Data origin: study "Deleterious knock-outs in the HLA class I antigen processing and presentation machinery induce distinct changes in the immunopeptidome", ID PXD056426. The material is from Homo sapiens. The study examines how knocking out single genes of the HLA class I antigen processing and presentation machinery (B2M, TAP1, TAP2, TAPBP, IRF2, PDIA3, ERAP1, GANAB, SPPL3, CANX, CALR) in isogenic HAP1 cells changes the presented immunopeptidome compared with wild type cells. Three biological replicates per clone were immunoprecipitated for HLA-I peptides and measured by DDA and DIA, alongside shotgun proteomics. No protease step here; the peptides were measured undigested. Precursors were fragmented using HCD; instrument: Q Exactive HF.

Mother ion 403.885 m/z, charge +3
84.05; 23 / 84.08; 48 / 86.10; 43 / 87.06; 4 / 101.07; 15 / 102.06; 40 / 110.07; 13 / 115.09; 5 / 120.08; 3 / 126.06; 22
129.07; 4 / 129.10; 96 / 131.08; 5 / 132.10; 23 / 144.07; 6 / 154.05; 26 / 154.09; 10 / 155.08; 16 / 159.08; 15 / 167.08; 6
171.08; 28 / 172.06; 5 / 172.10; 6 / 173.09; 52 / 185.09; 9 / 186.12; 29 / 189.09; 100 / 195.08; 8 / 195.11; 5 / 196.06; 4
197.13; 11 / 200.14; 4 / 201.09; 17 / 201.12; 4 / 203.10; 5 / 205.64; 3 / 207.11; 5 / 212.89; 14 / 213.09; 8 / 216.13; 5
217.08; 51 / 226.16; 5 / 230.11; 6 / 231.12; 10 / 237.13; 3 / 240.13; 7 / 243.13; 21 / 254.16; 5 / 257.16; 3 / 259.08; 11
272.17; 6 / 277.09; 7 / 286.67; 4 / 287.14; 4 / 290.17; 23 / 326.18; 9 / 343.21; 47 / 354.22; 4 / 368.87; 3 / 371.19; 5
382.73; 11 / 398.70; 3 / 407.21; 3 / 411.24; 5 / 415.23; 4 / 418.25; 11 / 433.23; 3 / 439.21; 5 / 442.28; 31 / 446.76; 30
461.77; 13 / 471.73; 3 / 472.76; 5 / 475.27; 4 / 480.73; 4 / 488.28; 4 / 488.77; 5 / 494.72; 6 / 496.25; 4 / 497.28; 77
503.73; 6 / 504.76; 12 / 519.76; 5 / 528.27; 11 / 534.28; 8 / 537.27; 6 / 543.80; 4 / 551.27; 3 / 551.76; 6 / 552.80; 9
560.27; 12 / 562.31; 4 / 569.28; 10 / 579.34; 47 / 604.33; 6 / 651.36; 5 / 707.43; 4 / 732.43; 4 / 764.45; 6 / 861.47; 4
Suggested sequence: SETGAGKHVPRA
Reliability: near certain
Mods: none
Formula: C50H84N18O17
Explained intensity: 44%
Cleavages seen: 8 of 11
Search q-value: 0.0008
Measured neutral mass: 1208.633 Da
Peak annotations:
m/z 84.05: immonium E-H2O
m/z 84.08: immonium K-NH3
m/z 102.06: immonium E
m/z 110.07: immonium H
m/z 189.09: a2
m/z 217.08: b2
m/z 230.11: internal TGA
m/z 257.16: internal AGK
m/z 287.14: internal TGAG
m/z 290.17: y5^2
m/z 326.18: y3-NH3
m/z 343.21: y3
m/z 354.22: y6^2
m/z 382.73: y7^2
m/z 418.25: y8^2
m/z 442.28: y4
m/z 446.76: y9^2
m/z 488.28: y10-H2O^2
m/z 488.77: y10-NH3^2
m/z 497.28: y10^2
m/z 552.80: y11-H2O^2
m/z 562.31: y5-NH3
m/z 579.34: y5
m/z 707.43: y6
m/z 764.45: y7